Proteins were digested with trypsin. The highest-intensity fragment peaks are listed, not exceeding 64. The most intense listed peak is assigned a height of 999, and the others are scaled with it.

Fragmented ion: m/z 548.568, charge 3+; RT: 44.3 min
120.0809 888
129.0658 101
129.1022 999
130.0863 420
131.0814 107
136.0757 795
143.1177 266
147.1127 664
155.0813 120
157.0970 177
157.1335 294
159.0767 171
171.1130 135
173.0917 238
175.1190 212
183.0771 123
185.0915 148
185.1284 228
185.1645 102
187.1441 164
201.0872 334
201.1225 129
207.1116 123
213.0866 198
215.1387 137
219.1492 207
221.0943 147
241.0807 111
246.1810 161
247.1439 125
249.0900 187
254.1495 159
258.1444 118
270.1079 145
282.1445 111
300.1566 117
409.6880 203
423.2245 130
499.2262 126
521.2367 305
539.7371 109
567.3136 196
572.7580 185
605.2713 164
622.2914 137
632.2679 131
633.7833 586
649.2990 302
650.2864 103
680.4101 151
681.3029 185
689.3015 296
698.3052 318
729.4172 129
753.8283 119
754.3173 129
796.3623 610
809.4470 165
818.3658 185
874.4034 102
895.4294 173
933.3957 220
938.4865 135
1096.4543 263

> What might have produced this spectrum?
M[Oxidation]TEGIYDHEEFEK
Confidence: 99%

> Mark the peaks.
- imm(F), 120.0809
- y1-H2O+, 129.1022
- y1-NH3+, 130.0863
- imm(Y), 136.0757
- y1+, 147.1127
- b2-CH4SO+, 185.0915
- a2+, 221.0943
- b2+, 249.0900
- y2-H2O+, 258.1444
- internal EGI-H2O, 282.1445
- internal EGI, 300.1566
- y6++, 409.6880
- y3+, 423.2245
- y9++, 605.2713
- y10++, 633.7833
- y5+, 681.3029
- y11-H2O++, 689.3015
- y11++, 698.3052
- y6+, 818.3658
- y7+, 933.3957
- y8+, 1096.4543

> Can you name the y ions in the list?
y1, y3, y5, y6, y7, y8, y9, y10 and y11.

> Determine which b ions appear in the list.
b2.

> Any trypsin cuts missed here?
Zero.